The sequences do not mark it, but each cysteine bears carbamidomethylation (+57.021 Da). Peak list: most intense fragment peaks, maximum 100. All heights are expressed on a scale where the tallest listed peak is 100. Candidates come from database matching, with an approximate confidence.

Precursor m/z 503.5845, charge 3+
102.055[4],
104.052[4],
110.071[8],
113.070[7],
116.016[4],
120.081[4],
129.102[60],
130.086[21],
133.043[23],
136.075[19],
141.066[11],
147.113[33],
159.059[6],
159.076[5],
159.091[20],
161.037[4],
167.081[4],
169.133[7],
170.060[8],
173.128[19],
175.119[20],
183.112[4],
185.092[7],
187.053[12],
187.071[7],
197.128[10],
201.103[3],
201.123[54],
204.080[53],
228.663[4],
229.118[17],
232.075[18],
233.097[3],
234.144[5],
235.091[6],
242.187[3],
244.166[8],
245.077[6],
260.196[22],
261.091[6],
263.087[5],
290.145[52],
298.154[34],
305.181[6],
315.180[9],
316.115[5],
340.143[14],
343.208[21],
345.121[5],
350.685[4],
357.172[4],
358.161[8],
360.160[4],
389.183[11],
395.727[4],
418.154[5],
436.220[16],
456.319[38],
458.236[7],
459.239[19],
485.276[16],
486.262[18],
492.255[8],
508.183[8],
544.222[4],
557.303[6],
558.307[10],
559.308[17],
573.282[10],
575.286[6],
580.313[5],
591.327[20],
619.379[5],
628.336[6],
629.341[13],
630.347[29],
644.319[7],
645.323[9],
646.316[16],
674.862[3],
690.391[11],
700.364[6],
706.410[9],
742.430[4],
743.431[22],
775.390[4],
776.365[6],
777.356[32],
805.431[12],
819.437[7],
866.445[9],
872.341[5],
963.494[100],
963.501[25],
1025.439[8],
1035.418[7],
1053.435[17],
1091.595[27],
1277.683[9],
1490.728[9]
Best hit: CAWKPCSYPVIK, firm
Modified residues: only the fixed ones | Precursor mass error: +0.1 ppm | Matched intensity: 39% | Backbone bonds with an ion: 10 of 11 | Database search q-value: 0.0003 | Order taken from the database: P9-V10
Fragment assignments: 963.494 is y(8), 129.102 is y(1)-H2O, 204.080 is a(2), 456.319 is y(4), 147.113 is y(1), 1091.595 is y(9), 133.043 is a(1), 260.196 is y(2), 130.086 is y(1)-NH3, 159.091 is imm W, 136.075 is imm Y, 232.075 is b(2), 1053.435 is b(8), 1277.683 is y(10), 866.445 is y(7), 706.410 is y(6), 508.183 is int. PCSY, 1025.439 is a(8), 1035.418 is b(8)-H2O, 619.379 is y(5), 872.341 is b(7)-H2O, 345.121 is int. PCS, 418.154 is b(3), 228.663 is y(4)++, 674.862 is y(11)++, 242.187 is y(2)-H2O

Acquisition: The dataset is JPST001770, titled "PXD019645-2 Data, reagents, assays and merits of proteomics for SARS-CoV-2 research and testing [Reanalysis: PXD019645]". Digestion enzyme: trypsin. Measured on Orbitrap Fusion Lumos.